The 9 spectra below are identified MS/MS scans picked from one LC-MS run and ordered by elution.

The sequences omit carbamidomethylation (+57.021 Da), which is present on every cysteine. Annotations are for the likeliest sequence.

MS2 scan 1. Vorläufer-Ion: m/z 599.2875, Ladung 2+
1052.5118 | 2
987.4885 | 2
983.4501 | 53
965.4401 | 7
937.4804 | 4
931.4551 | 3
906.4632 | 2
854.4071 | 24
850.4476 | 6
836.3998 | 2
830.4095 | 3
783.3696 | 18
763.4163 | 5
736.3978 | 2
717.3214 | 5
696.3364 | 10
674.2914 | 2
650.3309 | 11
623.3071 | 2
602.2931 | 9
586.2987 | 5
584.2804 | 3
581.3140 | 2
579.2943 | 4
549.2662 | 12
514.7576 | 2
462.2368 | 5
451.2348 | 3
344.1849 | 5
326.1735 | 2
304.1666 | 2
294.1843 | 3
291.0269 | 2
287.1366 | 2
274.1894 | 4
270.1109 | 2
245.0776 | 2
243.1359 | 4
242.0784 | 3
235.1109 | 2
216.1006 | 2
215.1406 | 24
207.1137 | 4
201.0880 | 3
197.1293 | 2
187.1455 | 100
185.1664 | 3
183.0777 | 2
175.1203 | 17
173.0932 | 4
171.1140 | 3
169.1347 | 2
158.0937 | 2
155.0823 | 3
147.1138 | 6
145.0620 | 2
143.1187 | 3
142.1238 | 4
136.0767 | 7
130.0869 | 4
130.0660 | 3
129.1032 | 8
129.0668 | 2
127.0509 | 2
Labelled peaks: b(2)-H2O+ = 127.0509; b(2)+ = 145.0620; y(1)-NH3+ = 158.0937; y(1)+ = 175.1203; b(3)-H2O+ = 242.0784; y(2)-NH3+ = 287.1366; y(2)+ = 304.1666; y(3)+ = 451.2348; y(4)+ = 579.2943; y(5)+ = 650.3309; y(6)+ = 763.4163; y(7)+ = 850.4476; y(8)+ = 937.4804; y(9)+ = 1052.5118
Proposed sequence: GSDSSLAQFER selected as M+1
Confidence: 90%
Matched intensity: 14%; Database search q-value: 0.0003; Organism: Bombyx mori; Measured neutral mass: 1196.560 Da (M+1 peak)

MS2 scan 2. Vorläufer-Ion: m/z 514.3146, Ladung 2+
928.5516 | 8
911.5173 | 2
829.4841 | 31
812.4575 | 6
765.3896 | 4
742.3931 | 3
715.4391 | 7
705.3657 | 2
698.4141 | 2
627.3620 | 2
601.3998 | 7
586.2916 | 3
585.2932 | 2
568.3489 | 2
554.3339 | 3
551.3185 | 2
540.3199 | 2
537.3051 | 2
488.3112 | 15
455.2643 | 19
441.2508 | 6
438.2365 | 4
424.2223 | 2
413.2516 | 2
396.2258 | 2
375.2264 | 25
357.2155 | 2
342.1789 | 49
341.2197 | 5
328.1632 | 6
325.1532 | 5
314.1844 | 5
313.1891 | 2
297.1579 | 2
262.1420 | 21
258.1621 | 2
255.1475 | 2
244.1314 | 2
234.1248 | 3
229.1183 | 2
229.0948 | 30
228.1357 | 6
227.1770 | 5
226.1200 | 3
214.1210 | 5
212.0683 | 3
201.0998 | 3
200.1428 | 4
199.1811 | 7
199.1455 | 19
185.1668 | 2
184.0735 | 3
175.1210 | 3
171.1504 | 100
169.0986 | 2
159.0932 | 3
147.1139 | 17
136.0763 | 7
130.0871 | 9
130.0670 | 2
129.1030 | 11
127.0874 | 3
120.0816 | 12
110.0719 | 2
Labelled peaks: y(1)-H2O+ = 129.1030; y(1)-NH3+ = 130.0871; y(1)+ = 147.1139; a(2)+ = 171.1504; b(2)+ = 199.1455; LI-CO internal = 199.1811; NL-CO internal = 200.1428; NN-CO internal = 201.0998; VN internal = 214.1210; LI internal = 227.1770; NL internal = 228.1357; NN internal = 229.0948; ID internal = 229.1183; y(2)-H2O+ = 244.1314; y(2)+ = 262.1420; b(3)+ = 313.1891; VNN internal = 328.1632; NLI internal = 341.2197; NNL internal = 342.1789; y(3)-H2O+ = 357.2155; y(3)+ = 375.2264; VNNL internal = 441.2508; NNLI internal = 455.2643; y(4)+ = 488.3112; b(5)+ = 540.3199; y(5)+ = 601.3998; y(6)-NH3+ = 698.4141; y(6)+ = 715.4391; y(7)-NH3+ = 812.4575; y(7)+ = 829.4841; y(8)-NH3+ = 911.5173; y(8)+ = 928.5516
Proposed sequence: VVNNLIIDK
Confidence: 99%
Precursor mass error: +7.1 ppm; Matched intensity: 82%; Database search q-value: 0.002; Measured neutral mass: 1026.615 Da

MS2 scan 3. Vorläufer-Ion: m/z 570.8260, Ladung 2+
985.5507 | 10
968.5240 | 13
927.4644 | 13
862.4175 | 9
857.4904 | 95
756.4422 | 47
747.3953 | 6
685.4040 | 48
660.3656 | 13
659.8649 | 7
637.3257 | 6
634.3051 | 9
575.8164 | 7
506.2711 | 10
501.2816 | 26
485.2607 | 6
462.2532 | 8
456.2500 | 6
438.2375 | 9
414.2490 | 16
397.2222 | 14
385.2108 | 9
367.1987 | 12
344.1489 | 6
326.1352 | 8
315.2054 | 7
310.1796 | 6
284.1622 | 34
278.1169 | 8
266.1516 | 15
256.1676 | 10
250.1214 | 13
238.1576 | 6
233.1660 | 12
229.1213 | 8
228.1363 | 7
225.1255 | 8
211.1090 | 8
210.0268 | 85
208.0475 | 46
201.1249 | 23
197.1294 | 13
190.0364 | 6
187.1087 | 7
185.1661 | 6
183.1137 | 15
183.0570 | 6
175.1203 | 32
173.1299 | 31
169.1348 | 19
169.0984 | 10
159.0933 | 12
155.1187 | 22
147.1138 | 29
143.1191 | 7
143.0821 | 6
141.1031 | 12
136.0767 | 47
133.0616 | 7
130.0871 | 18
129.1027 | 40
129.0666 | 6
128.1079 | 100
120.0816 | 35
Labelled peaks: a(1)+ = 128.1079; PA-CO internal = 141.1031; AA internal = 143.0821; PA internal = 169.0984; y(1)+ = 175.1203; a(2)+ = 256.1676; b(2)-H2O+ = 266.1516; b(2)+ = 284.1622; b(3)-H2O+ = 367.1987; b(3)+ = 385.2108; y(4)-NH3+ = 397.2222; y(4)+ = 414.2490; b(4)-H2O+ = 438.2375; b(4)+ = 456.2500; y(5)+ = 501.2816; y(7)+ = 685.4040; y(8)+ = 756.4422; y(9)+ = 857.4904; y(10)-NH3+ = 968.5240; y(10)+ = 985.5507
Proposed sequence: [Acetyl]-LQTALASPAAR
Confidence: 90%
Precursor mass error: +6.6 ppm; Matched intensity: 44%; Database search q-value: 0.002; Organism: Bombyx mori; Measured neutral mass: 1139.637 Da

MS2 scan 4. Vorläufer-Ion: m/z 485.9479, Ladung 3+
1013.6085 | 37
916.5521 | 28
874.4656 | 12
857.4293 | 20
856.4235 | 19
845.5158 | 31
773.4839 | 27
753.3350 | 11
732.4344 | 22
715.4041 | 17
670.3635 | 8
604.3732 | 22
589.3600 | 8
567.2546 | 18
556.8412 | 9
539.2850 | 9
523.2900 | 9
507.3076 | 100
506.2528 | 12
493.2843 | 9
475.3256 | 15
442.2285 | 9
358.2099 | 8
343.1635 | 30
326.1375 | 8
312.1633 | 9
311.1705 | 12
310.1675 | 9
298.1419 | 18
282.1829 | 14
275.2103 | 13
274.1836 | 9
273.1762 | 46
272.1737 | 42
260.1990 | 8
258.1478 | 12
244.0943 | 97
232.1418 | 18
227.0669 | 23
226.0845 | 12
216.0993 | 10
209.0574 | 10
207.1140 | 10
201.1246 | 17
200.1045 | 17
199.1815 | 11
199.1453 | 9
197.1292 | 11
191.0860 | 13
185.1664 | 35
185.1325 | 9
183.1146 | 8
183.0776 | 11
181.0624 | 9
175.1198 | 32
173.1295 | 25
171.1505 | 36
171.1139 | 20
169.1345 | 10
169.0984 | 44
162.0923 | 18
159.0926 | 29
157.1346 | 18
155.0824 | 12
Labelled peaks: a(2)+ = 216.0993; b(2)-H2O+ = 226.0845; b(2)-NH3+ = 227.0669; b(2)+ = 244.0943; y(2)+ = 275.2103; PAL internal = 282.1829; b(3)-NH3+ = 326.1375; b(3)+ = 343.1635; y(6)-NH3++ = 358.2099; b(4)+ = 442.2285; y(4)+ = 475.3256; y(9)++ = 507.3076; b(5)+ = 539.2850; y(10)++ = 556.8412; y(5)+ = 604.3732; y(6)-NH3+ = 715.4041; y(6)+ = 732.4344; y(7)+ = 845.5158; y(8)+ = 916.5521; y(9)+ = 1013.6085
Proposed sequence: DQVVPALQESLKK selected as M+1
Confidence: 99%
Matched intensity: 41%; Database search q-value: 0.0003; Measured neutral mass: 1454.822 Da (M+1 peak)

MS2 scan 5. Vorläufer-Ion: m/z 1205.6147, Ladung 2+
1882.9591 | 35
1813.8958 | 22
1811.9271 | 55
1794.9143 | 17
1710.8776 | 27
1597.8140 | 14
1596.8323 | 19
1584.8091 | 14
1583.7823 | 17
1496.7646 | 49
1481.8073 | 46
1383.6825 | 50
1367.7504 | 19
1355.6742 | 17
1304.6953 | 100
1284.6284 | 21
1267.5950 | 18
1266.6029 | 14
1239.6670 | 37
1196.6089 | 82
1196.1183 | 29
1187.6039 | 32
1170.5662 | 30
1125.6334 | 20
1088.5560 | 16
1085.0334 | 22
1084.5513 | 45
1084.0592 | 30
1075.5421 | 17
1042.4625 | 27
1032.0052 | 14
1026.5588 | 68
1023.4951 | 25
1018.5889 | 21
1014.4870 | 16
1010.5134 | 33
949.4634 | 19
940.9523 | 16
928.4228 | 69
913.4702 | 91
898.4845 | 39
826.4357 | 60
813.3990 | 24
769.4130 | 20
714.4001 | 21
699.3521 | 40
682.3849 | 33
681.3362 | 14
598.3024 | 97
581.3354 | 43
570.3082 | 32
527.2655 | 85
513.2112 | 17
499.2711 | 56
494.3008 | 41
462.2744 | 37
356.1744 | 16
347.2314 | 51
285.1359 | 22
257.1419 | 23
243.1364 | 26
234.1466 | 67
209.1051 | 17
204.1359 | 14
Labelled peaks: HA internal = 209.1051; y(2)+ = 234.1466; b(2)+ = 243.1364; FH-CO internal = 257.1419; FH internal = 285.1359; y(3)+ = 347.2314; FHA internal = 356.1744; y(4)+ = 494.3008; a(4)+ = 499.2711; b(4)+ = 527.2655; a(5)+ = 570.3082; y(5)+ = 581.3354; b(5)+ = 598.3024; b(6)-H2O+ = 681.3362; y(6)+ = 682.3849; b(6)+ = 699.3521; y(7)+ = 769.4130; b(7)+ = 813.3990; y(8)+ = 826.4357; y(9)+ = 913.4702; b(8)+ = 928.4228; b(18)-H2O++ = 949.4634; y(19)++ = 1010.5134; b(19)-NH3++ = 1023.4951; y(10)+ = 1026.5588; b(19)++ = 1032.0052; b(9)+ = 1042.4625; y(20)-NH3++ = 1075.5421; y(20)++ = 1084.0592; y(20)++ isotope = 1084.5513; b(20)++ = 1088.5560; y(11)+ = 1125.6334; b(10)+ = 1170.5662; parent-H2O++ = 1196.1183; parent-NH3++ = 1196.6089; y(12)+ = 1239.6670; b(11)-H2O+ = 1266.6029; b(11)-NH3+ = 1267.5950; a(12)+ = 1355.6742; y(13)+ = 1367.7504; b(12)+ = 1383.6825; y(14)+ = 1481.8073; b(13)+ = 1496.7646; b(14)+ = 1583.7823; y(15)+ = 1596.8323; y(16)+ = 1710.8776; y(17)-NH3+ = 1794.9143; y(17)+ = 1811.9271; y(18)+ = 1882.9591
Proposed sequence: LEFHATNDNKNVLSGSTSFISK selected as M+1
Confidence: 99%
Matched intensity: 82%; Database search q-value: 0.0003; Measured neutral mass: 2409.215 Da (M+1 peak)

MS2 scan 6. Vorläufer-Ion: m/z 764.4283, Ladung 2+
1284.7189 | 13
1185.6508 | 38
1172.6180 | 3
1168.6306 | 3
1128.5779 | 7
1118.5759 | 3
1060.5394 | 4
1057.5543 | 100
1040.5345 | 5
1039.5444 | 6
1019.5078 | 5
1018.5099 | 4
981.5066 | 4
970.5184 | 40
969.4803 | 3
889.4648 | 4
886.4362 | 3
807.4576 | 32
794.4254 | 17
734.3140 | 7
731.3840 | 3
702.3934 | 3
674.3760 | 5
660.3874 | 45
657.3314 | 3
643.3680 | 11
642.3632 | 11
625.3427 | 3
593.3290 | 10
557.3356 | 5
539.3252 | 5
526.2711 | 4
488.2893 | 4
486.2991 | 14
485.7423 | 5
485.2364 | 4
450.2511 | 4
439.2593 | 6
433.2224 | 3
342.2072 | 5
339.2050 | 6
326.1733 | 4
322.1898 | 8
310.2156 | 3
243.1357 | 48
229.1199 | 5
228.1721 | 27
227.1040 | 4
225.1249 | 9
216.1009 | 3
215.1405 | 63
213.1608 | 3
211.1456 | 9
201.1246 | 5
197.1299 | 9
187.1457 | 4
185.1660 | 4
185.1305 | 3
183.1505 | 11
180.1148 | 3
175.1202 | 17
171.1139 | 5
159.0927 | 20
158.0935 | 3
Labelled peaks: y(1)-NH3+ = 158.0935; y(1)+ = 175.1202; PI-CO internal = 183.1505; IV-CO internal = 185.1660; PI internal = 211.1456; IV internal = 213.1608; a(2)+ = 215.1405; b(2)-H2O+ = 225.1249; VK internal = 228.1721; b(2)+ = 243.1357; y(2)+ = 322.1898; PIQ internal = 339.2050; b(3)+ = 342.2072; y(3)-NH3+ = 433.2224; y(3)+ = 450.2511; KSYF internal = 526.2711; b(5)-H2O+ = 539.3252; b(5)+ = 557.3356; y(9)++ = 593.3290; y(5)+ = 660.3874; b(6)-H2O+ = 702.3934; y(6)+ = 807.4576; y(7)+ = 970.5184; y(8)-H2O+ = 1039.5444; y(8)-NH3+ = 1040.5345; y(8)+ = 1057.5543; y(9)-NH3+ = 1168.6306; y(9)+ = 1185.6508; y(10)+ = 1284.7189
Proposed sequence: EIVKSYFPIQFR selected as M+1
Confidence: 99%
Matched intensity: 72%; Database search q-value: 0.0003; Measured neutral mass: 1526.842 Da (M+1 peak)

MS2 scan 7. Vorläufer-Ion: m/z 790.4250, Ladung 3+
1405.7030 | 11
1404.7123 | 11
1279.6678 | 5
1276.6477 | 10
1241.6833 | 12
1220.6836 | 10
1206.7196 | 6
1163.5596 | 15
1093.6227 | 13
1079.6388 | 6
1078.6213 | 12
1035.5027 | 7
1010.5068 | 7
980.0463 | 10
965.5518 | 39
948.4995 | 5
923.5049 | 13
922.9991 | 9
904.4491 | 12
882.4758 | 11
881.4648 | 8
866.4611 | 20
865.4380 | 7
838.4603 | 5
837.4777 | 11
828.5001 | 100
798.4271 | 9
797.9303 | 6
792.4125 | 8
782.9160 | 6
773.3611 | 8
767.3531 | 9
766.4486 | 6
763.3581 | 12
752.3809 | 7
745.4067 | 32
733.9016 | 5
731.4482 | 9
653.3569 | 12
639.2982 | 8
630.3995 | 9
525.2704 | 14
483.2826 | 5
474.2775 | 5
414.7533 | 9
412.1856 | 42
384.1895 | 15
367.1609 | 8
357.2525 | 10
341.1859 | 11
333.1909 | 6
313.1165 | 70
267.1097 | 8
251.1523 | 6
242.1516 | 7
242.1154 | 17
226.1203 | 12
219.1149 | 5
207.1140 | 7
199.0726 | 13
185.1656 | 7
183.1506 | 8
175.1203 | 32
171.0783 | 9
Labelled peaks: a(2)+ = 171.0783; y(1)+ = 175.1203; b(2)+ = 199.0726; QI internal = 242.1516; LH internal = 251.1523; HE internal = 267.1097; b(3)+ = 313.1165; a(4)+ = 384.1895; b(4)+ = 412.1856; y(8)++ = 414.7533; y(9)-H2O++ = 474.2775; y(9)++ = 483.2826; b(5)+ = 525.2704; y(6)+ = 630.3995; y(7)+ = 731.4482; y(14)++ = 797.9303; y(14)++ isotope = 798.4271; y(8)+ = 828.5001; y(15)++ = 866.4611; b(8)+ = 904.4491; y(16)++ = 922.9991; y(16)++ isotope = 923.5049; y(9)+ = 965.5518; b(9)+ = 1035.5027; y(10)+ = 1093.6227; b(10)+ = 1163.5596; y(11)+ = 1206.7196; b(11)+ = 1276.6477; b(12)+ = 1404.7123
Proposed sequence: [Delta:H(2)C(2)]-DGNVLLHEMQIQHPTASLIAR
Confidence: 85%
Precursor mass error: +8.9 ppm; Matched intensity: 61%; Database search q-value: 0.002; Organism: Bombyx mori; Measured neutral mass: 2368.253 Da

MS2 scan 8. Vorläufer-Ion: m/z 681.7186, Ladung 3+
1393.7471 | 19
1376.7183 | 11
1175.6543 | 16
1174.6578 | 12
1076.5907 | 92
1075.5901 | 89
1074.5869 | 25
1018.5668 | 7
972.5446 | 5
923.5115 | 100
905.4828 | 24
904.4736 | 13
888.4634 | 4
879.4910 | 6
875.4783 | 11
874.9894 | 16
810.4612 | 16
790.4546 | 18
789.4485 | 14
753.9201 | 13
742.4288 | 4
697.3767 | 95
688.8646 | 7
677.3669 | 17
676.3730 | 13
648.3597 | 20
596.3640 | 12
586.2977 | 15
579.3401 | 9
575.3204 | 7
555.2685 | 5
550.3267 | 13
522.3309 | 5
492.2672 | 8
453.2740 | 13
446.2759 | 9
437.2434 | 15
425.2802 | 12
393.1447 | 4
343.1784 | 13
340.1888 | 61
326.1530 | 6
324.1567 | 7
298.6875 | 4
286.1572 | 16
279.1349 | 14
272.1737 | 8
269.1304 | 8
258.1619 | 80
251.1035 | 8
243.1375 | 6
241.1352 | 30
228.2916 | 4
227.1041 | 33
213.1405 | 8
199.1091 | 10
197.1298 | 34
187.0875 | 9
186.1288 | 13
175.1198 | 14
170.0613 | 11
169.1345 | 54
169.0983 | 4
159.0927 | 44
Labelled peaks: a(2)+ = 169.1345; y(1)+ = 175.1198; b(2)+ = 197.1298; y(2)+ = 272.1737; y(5)++ = 298.6875; PPE internal = 324.1567; PEL internal = 340.1888; PPEL internal = 437.2434; PELI internal = 453.2740; y(8)++ = 492.2672; PPELI internal = 550.3267; y(5)-NH3+ = 579.3401; y(5)+ = 596.3640; y(17)+++ = 648.3597; y(12)-NH3++ = 688.8646; y(12)++ = 697.3767; y(13)++ = 753.9201; y(14)++ = 810.4612; y(15)++ = 874.9894; y(16)++ = 923.5115; y(12)-NH3+ = 1376.7183; y(12)+ = 1393.7471
Proposed sequence: VPPELIPALENCLPARPR selected as M+1
Confidence: 99%
Matched intensity: 42%; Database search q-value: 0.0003; Organism: Bombyx mori; Measured neutral mass: 2042.134 Da (M+1 peak)

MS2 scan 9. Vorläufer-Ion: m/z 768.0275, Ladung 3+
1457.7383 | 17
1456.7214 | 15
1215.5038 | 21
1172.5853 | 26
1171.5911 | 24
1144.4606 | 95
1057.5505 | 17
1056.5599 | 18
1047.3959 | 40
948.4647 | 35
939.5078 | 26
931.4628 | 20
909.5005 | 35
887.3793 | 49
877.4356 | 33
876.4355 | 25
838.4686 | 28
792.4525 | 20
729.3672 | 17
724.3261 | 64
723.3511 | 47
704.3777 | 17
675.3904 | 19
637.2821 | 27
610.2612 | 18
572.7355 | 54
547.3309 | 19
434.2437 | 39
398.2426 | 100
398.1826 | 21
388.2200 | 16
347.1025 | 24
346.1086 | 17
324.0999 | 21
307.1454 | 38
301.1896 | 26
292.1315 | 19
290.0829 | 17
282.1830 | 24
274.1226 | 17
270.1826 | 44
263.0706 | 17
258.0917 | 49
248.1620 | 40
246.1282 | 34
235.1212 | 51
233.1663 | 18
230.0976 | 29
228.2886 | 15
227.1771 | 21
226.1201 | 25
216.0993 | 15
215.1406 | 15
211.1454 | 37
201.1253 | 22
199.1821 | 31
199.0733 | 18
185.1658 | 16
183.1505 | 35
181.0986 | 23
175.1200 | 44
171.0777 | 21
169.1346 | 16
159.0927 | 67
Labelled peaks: b(3)+ = 270.1826; PLA internal = 282.1830; y(2)+ = 307.1454; CEG internal = 347.1025; y(9)++ = 572.7355; y(5)+ = 637.2821; b(7)+ = 729.3672; b(8)+ = 876.4355; b(8)+ isotope = 877.4356; y(7)+ = 887.3793; y(9)+ = 1144.4606; y(10)+ = 1215.5038
Proposed sequence: GVIICEGFPLAPCYSGCICK selected as M+1
Confidence: 99%
Matched intensity: 24%; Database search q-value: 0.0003; Measured neutral mass: 2301.061 Da (M+1 peak)

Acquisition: Source species: Bombyx mori. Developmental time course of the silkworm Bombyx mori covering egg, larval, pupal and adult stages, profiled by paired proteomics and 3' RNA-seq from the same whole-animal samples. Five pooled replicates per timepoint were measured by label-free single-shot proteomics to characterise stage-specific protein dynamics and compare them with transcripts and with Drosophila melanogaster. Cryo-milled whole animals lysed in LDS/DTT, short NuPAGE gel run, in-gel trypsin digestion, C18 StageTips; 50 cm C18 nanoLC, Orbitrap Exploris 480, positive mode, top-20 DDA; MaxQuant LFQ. The sample: material: whole animal; time: egg, freshly laid (white); stage: egg. Proteins were digested with trypsin. Setup: Orbitrap Exploris 480, HCD.